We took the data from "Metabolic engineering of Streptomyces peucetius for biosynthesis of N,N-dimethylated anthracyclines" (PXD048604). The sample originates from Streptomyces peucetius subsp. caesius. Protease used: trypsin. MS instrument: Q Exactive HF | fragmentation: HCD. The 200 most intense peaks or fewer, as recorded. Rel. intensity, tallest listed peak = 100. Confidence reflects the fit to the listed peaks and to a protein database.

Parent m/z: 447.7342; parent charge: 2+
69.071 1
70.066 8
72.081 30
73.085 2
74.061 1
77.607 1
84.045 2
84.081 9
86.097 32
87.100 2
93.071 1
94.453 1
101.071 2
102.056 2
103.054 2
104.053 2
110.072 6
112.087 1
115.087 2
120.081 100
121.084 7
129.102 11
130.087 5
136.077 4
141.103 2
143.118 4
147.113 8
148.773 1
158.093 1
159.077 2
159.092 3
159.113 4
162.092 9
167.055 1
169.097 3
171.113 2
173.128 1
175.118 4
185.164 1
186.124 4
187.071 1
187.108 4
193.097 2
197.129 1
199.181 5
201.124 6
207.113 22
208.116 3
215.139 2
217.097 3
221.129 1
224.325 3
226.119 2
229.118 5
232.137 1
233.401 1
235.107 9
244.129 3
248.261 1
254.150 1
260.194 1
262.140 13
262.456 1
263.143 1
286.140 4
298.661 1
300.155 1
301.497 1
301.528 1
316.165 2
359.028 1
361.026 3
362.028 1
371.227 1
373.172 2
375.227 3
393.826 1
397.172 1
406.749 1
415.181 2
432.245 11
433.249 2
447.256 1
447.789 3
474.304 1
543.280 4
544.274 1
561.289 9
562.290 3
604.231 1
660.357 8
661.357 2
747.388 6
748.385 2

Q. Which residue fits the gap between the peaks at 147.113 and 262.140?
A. A residue mass of 115.027, that of aspartate (D), matches the observed gap of 115.027.

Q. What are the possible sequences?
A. FSVEGIDK (99%)

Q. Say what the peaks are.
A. 72.081 imm(V), 73.085 imm(V) isotope, 84.045 imm(E-18), 84.081 imm(K-17), 86.097 imm(L/I), 87.100 imm(L/I) isotope, 102.056 imm(E), 120.081 imm(F), 121.084 imm(F) isotope, 129.102 y1-18, 130.087 y1-17, 143.118 int GI-28, 147.113 y1, 159.077 int EG-28, 159.113 int SV-28, 169.097 int SV-18, 171.113 int GI, 187.071 int EG, 187.108 int SV, 201.124 int VE-28, 207.113 a2, 208.116 a2 isotope, 217.097 b2-18, 229.118 int VE, 235.107 b2, 244.129 y2-18, 262.140 y2, 263.143 y2 isotope, 286.140 int VEG, 300.155 int EGI, 316.165 b3-18, 373.172 int SVEG, 375.227 y3, 415.181 int EGID, 432.245 y4, 433.249 y4 isotope, 543.280 y5-18, 561.289 y5, 562.290 y5 isotope, 660.357 y6, 661.357 y6 isotope, 747.388 y7, 748.385 y7 isotope

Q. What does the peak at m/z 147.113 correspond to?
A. It is y1 at m/z 147.113: the last residue (K), charge 1+.